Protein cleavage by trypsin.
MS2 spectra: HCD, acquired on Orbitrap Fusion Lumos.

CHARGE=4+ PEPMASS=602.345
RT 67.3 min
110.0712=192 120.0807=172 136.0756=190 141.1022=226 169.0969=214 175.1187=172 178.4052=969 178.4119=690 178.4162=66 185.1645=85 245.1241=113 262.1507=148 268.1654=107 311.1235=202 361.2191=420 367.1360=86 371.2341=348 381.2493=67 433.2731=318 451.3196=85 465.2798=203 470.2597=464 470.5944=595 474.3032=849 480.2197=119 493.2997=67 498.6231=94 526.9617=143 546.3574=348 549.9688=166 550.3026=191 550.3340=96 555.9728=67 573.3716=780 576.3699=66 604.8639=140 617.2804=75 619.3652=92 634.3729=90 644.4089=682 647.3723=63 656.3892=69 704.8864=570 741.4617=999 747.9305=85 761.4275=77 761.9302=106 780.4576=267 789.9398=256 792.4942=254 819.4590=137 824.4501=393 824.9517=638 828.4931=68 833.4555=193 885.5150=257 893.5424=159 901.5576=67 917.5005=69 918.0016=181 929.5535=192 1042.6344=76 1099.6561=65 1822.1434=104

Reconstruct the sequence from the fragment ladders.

The precursor ion at m/z 602.345 carries charge 4+, so its neutral mass is 2405.351 Da.

y series, read from the C-terminus, starting from water plus a proton (19.018):
y1 175.1187: +156.1009 = R
y2 262.1507: +87.0320 = S
y3 361.2191: +99.0684 = V
y4 474.3032: +113.0841 = L/I
y5 573.3716: +99.0684 = V
y6 644.4089: +71.0373 = A
y7 741.4617: +97.0528 = P
y8 828.4931: +87.0314 = S
y9 885.5150: +57.0219 = G
Interval from the last y ion to the full peptide (MH+): 1520.84 = residues left unassigned

The b series is read from the N-terminus and starts from a proton (1.007):
b1 433.2731: +432.2658 = Q with the terminal +304.21
b2 546.3574: +113.0843 = L/I
b4 792.4942: +246.1368 = a gap that may be F + V (this step gives no order)
b5 929.5535: +137.0593 = H
b6 1042.6344: +113.0809 = L/I
b7 1099.6561: +57.0217 = G

Given the precursor mass, the b ion at 1099.6561 and the y ion at 885.5150 break bonds that are 422.19 apart: residues left unassigned

Sequence with mass gaps: [TMTpro]-QL<246.1368>HLG<422.19>GSPAVLVSR. Read L as L or I.

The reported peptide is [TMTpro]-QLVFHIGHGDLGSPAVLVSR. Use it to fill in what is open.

VF weighs 246.137, for the gap of 246.1368.
HGDL weighs 422.191, for the gap of 422.19.
The whole peptide comes to 2405.350 Da, against 2405.351 measured.

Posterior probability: 99%
Assigned peaks: 110.0712 = immonium H, 120.0807 = immonium F, 141.1022 = internal-PA-CO, 169.0969 = internal-PA, 175.1187 = y1, 245.1241 = y2-NH3, 262.1507 = y2, 268.1654 = internal-PAV, 361.2191 = y3, 367.1360 = internal-GHGD, 371.2341 = y7++, 381.2493 = internal-PAVL, 433.2731 = b1, 465.2798 = b5++, 470.2597 = b10+++, 470.5944 = b10+++ iso1, 474.3032 = y4, 526.9617 = b12+++, 546.3574 = b2, 550.3340 = b7++, 555.9728 = b13+++, 573.3716 = y5, 644.4089 = y6, 647.3723 = b9++, 704.8864 = b10++, 741.4617 = y7, 761.4275 = b11++, 761.9302 = b11++ iso1, 789.9398 = b12++, 792.4942 = b4, 824.4501 = b13-H2O++, 824.9517 = b13-H2O++ iso1, 828.4931 = y8, 833.4555 = b13++, 885.5150 = y9, 901.5576 = a5, 917.5005 = b15++, 929.5535 = b5, 1042.6344 = b6, 1099.6561 = b7